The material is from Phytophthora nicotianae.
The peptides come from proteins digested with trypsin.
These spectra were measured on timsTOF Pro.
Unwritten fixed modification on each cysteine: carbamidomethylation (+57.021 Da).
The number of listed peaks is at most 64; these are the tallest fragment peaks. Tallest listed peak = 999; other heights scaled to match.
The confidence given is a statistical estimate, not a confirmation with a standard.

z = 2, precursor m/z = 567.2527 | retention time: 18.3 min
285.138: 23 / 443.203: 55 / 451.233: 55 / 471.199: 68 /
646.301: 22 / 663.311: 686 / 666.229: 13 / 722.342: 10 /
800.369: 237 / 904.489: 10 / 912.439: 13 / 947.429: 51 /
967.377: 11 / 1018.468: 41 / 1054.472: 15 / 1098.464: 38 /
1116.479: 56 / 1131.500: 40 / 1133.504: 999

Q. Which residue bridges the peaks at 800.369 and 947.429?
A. With a residue mass of 147.068, phenylalanine (F) matches the gap of 147.060.

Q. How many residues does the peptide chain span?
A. Residues: 9.

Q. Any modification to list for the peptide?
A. Nope.

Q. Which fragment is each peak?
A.
a4: 443.20
y3: 451.23
b4: 471.20
y5: 663.31
y6: 800.37
y7: 947.43
y8: 1018.47
precursor: 1133.50

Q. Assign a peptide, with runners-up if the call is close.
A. DAFHPDFER (99%)

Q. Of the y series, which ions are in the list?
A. y3, y5, y6, y7 and y8.

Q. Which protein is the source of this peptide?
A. EF-hand domain-containing protein (AM587_10015771, A0A0W8DWC5), residues 88 to 96; number of other genes with the same peptide: 2.